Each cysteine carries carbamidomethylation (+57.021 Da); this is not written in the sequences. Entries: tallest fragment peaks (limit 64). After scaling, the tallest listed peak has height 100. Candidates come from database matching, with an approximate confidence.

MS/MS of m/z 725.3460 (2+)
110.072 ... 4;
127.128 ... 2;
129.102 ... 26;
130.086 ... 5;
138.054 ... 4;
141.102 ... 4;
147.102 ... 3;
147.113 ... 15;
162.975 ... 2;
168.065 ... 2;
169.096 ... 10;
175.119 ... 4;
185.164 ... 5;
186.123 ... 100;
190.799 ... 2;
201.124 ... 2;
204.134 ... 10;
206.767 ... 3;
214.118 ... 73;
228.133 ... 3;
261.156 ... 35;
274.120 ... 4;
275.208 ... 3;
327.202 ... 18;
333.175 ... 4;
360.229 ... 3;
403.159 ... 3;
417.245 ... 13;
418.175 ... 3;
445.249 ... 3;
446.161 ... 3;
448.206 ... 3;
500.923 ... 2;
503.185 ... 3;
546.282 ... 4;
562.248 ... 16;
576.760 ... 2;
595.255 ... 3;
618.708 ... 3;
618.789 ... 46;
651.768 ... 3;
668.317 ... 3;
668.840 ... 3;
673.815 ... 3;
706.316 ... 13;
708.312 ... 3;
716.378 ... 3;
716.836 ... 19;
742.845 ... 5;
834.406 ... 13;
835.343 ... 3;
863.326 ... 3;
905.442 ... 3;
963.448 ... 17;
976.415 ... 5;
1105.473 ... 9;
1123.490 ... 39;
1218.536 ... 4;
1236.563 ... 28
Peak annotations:
y1-H2O 129.102
y1-NH3 130.086
y1 147.113
a2 186.123
y2 204.134
b2 214.118
y3 261.156
int(IC) 274.120
b3 327.202
y4 360.229
y5 417.245
int(CEK) 418.175
y6 546.282
y10(2+) 562.248
y11(2+) 618.789
y12(2+) 668.317
y7 706.316
prec-NH3(2+) 716.836
y8 834.406
y9 963.448
y10-H2O 1105.473
y10 1123.490
y11 1236.563
Leading candidate: NVICEKCEGVGGK (99%)
Modified residues: only the fixed ones
Elemental formula: C58H100N18O21S2
Error: +1.6 ppm
Explained intensity: 81%
Backbone bonds with an ion: 12 of 12
Protein: DnaJ homolog subfamily A member 4 (DNAJA4, Q8WW22)
Order not shown by the fragments: none

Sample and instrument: Source organism: Homo sapiens. Protease: trypsin. Fragmentation: HCD.